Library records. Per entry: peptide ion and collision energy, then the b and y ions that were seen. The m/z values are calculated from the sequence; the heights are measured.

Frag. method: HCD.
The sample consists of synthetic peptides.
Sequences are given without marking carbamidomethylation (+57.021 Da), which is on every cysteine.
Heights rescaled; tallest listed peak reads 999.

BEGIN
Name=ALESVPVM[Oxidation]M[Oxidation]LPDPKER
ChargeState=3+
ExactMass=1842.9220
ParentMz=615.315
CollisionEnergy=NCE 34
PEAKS
m=1344.665 i=18 [y11]
m=1247.612 i=7 [y10]
m=1148.544 i=32 [y9]
m=1001.508 i=61 [y8]
m=854.473 i=84 [y7]
m=830.408 i=9 [y14^2]
m=765.886 i=5 [y13^2]
m=741.389 i=447 [y6]
m=722.370 i=31 [y12^2]
m=672.836 i=432 [y11^2]
m=644.336 i=34 [y5]
m=624.310 i=41 [y10^2]
m=574.776 i=115 [y9^2]
m=529.309 i=999 [y4]
m=501.258 i=17 [y8^2]
m=500.271 i=12 [b5]
m=432.257 i=19 [y3]
m=427.740 i=9 [y7^2]
m=401.203 i=59 [b4]
m=371.198 i=16 [y6^2]
m=314.171 i=67 [b3]
m=304.162 i=35 [y2]
m=265.158 i=116 [y4^2]
m=185.128 i=396 [b2]
m=175.119 i=105 [y1]
END

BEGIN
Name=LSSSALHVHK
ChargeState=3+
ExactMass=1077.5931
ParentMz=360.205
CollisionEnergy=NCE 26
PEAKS
m=791.452 i=229 [y7]
m=704.420 i=155 [y6]
m=633.383 i=140 [y5]
m=520.299 i=253 [y4]
m=483.262 i=999 [y9^2]
m=439.746 i=606 [y8^2]
m=396.230 i=253 [y7^2]
m=383.240 i=90 [y3]
m=352.714 i=119 [y6^2]
m=284.172 i=198 [y2]
m=201.123 i=190 [b2]
m=147.113 i=169 [y1]
END

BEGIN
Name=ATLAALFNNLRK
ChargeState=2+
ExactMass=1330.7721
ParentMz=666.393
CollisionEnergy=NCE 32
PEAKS
m=1260.742 i=12 [y11]
m=1185.674 i=27 [b11]
m=1159.695 i=166 [y10]
m=1046.611 i=718 [y9]
m=1029.573 i=52 [b10]
m=975.573 i=945 [y8]
m=904.536 i=825 [y7]
m=791.452 i=999 [y6]
m=644.384 i=379 [y5]
m=630.875 i=96 [y11^2]
m=580.351 i=278 [y10^2]
m=541.334 i=44 [b6]
m=530.341 i=70 [y4]
m=523.809 i=272 [y9^2]
m=488.290 i=222 [y8^2]
m=452.772 i=97 [y7^2]
m=428.250 i=217 [b5]
m=416.298 i=43 [y3]
m=396.230 i=64 [y6^2]
m=357.213 i=327 [b4]
m=303.214 i=64 [y2]
m=286.176 i=329 [b3]
m=173.092 i=184 [b2]
m=147.113 i=49 [y1]
END

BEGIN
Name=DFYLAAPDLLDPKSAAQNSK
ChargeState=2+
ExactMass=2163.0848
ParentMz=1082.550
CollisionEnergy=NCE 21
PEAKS
m=1625.849 i=50 [y16]
m=1554.812 i=86 [y15]
m=1483.775 i=454 [y14]
m=1386.722 i=10 [y13]
m=1271.695 i=48 [y12]
m=1234.599 i=231 [b11]
m=1158.611 i=38 [y11]
m=1119.572 i=67 [b10]
m=1045.527 i=97 [y10]
m=1025.036 i=25 [y19^2]
m=1009.497 i=17 [b19^2]
m=1006.488 i=51 [b9]
m=951.502 i=60 [y18^2]
m=930.500 i=999 [y9]
m=893.404 i=15 [b8]
m=869.970 i=72 [y17^2]
m=813.428 i=98 [y16^2]
m=777.910 i=143 [y15^2]
m=742.391 i=245 [y14^2]
m=705.353 i=42 [y7]
m=681.324 i=492 [b6]
m=618.321 i=14 [y6]
m=610.287 i=283 [b5]
m=547.283 i=31 [y5]
m=539.250 i=132 [b4]
m=476.246 i=33 [y4]
m=426.166 i=179 [b3]
m=348.188 i=55 [y3]
m=263.103 i=31 [b2]
m=234.145 i=24 [y2]
END

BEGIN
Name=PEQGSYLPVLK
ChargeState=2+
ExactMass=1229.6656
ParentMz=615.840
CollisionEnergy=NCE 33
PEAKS
m=1133.620 i=199 [y10]
m=1004.578 i=261 [y9]
m=971.483 i=74 [b9]
m=876.519 i=450 [y8]
m=872.415 i=33 [b8]
m=819.497 i=104 [y7]
m=775.362 i=204 [b7]
m=732.465 i=77 [y6]
m=662.278 i=83 [b6]
m=569.402 i=129 [y5]
m=502.792 i=21 [y9^2]
m=499.215 i=30 [b5]
m=456.318 i=999 [y4]
m=412.183 i=49 [b4]
m=359.265 i=40 [y3]
m=355.161 i=259 [b3]
m=260.197 i=338 [y2]
m=227.103 i=744 [b2]
m=147.113 i=276 [y1]
END

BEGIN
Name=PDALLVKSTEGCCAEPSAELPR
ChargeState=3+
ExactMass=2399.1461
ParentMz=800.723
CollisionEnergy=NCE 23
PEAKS
m=1631.740 i=48 [b15]
m=1129.531 i=53 [y10]
m=1094.541 i=50 [y20^2]
m=1054.578 i=59 [b10]
m=1002.480 i=99 [y18^2]
m=969.500 i=121 [y9]
m=945.938 i=116 [y17^2]
m=898.463 i=196 [y8]
m=896.404 i=97 [y16^2]
m=832.356 i=48 [y15^2]
m=816.374 i=353 [b15^2]
m=769.420 i=999 [y7]
m=751.853 i=71 [b14^2]
m=716.334 i=93 [b13^2]
m=672.367 i=67 [y6]
m=609.361 i=185 [b6]
m=585.336 i=32 [y5]
m=565.269 i=36 [y10^2]
m=510.292 i=148 [b5]
m=449.735 i=28 [y8^2]
m=397.208 i=122 [b4]
m=385.256 i=32 [y3]
m=385.214 i=235 [y7^2]
m=284.124 i=141 [b3]
m=272.172 i=85 [y2]
m=213.087 i=80 [b2]
m=175.119 i=31 [y1]
END